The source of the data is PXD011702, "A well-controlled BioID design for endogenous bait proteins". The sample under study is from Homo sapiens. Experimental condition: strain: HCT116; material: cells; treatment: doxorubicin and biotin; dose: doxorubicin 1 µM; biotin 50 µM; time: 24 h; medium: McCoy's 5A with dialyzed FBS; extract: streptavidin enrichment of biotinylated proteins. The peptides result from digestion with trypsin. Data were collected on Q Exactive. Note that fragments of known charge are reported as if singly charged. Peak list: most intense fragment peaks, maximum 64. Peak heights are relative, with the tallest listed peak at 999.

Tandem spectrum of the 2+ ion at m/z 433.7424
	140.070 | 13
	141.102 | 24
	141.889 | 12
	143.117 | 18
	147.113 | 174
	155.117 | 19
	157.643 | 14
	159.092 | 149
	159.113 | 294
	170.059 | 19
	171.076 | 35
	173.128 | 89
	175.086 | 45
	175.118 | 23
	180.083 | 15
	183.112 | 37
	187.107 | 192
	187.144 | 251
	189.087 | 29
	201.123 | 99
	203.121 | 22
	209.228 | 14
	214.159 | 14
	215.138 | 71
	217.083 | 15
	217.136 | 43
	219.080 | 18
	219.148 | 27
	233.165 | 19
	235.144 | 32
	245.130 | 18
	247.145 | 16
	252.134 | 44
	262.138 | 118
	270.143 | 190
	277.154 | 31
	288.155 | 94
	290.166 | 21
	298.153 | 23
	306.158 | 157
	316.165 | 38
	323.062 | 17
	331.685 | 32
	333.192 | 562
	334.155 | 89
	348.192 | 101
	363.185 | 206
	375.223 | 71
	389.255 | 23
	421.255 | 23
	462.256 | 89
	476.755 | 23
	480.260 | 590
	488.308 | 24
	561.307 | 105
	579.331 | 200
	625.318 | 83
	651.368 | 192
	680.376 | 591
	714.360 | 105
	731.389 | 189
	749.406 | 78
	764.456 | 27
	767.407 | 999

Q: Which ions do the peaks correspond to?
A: {"147.113": "y1 +K", "333.192": "y2 +W", "480.260": "y3 +F", "579.331": "y4 +V", "290.166": "y4^2+", "680.376": "y5 +T", "767.407": "y6 +S", "187.107": "b2 +VS", "288.155": "b3 +T", "316.165": "y2-NH3", "331.685": "y5-H2O^2+", "270.143": "b3-H2O", "159.113": "a2", "171.076": "int. ST-H2O", "173.128": "int. TV-CO", "183.112": "int. TV-H2O", "189.087": "int. ST", "201.123": "int. TV", "219.148": "int. VF-CO", "247.145": "int. VF", "306.158": "int. FW-CO", "334.155": "int. FW", "348.192": "int. TVF", "159.092": "Imm-W"}

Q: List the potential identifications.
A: VSTVFWK
Est. probability: 0.99

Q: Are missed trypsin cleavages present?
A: No, none.

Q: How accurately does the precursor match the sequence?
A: Since the calculated m/z is 433.7422, the error works out to +0.5 ppm.

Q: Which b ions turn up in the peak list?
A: b2 and b3.

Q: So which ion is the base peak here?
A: The signal at m/z 767.407 is annotated y6: the last 6 residues (STVFWK), charge 1+.